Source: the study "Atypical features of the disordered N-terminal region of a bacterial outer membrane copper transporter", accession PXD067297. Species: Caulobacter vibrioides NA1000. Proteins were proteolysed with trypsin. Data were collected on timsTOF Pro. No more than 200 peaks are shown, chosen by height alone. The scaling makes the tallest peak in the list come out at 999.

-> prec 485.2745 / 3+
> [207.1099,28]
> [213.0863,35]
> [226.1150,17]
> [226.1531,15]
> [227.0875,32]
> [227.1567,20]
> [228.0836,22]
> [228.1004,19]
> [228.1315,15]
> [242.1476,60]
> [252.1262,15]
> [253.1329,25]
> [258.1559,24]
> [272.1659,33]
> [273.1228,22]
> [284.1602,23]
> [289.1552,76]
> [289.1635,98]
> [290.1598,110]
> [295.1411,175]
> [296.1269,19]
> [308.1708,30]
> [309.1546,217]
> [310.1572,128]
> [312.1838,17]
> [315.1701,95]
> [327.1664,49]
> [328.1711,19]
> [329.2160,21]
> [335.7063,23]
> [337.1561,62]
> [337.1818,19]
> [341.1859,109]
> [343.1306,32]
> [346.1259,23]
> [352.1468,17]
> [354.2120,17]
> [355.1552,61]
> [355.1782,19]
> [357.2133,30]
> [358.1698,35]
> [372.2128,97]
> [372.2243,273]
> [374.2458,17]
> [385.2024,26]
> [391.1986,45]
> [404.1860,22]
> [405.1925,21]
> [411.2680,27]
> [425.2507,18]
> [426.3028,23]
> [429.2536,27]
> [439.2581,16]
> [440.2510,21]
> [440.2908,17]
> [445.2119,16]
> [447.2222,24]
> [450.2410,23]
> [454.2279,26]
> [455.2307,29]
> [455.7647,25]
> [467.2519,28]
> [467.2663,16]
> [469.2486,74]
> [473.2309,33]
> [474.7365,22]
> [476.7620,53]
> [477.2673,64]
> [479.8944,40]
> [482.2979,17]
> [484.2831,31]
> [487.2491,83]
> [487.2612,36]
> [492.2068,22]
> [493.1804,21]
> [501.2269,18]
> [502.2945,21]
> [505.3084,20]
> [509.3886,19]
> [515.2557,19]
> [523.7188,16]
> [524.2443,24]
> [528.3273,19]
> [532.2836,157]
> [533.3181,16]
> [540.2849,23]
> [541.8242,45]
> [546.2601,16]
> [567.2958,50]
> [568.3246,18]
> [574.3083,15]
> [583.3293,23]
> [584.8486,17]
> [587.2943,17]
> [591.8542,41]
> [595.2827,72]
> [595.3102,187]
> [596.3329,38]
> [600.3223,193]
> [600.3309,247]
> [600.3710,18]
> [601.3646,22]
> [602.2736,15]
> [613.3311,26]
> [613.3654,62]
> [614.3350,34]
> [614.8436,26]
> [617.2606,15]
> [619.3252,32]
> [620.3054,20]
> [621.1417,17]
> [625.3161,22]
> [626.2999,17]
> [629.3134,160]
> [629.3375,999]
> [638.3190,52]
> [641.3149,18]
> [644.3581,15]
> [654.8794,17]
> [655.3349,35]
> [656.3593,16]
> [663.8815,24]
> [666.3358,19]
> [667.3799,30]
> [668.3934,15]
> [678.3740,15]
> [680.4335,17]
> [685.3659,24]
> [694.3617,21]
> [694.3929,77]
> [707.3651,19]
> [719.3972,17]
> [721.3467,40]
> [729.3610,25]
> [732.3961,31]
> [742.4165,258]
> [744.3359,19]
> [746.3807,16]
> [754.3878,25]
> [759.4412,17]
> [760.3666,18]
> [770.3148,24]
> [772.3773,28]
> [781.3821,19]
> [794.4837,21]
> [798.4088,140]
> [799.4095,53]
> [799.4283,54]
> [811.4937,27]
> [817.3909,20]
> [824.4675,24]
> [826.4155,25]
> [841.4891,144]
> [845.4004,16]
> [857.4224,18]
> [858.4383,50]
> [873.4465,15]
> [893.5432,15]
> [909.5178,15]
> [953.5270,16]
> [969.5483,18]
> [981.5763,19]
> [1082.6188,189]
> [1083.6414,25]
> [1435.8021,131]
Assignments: 273.12: b3 | 289.16: y2 | 315.17: y5^2 | 355.16: b4-NH3 | 357.21: int(GSVL) | 358.17: int(KDN) | 404.19: y3 | 467.25: b5-H2O | 476.76: y8-NH3^2 | 477.27: y8-NH3^2+i | 515.26: y4-NH3 | 532.28: y4 | 541.82: y9^2 | 583.33: b11^2 | 595.31: b6-H2O | 613.33: b6 | 629.34: y5 | 654.88: y12-NH3^2 | 694.39: b7-H2O | 742.42: y6 | 824.47: y7-NH3 | 841.49: y7 | 969.55: y8 | 1082.62: y9
Sequences that fit:
* QGSVLQVLPKDNR: secure
PTMs: none
Theoretical neutral mass: 1452.8049 Da
Intensity explained: 33%
Bond coverage: 9 of 12
Protein: Large ribosomal subunit protein uL24 (rplX, B8H4E5)
Organism: Caulobacter vibrioides
Precursor neutral mass: 1452.802 Da
Residues whose order the peaks leave open: Q1-S3, N12-R13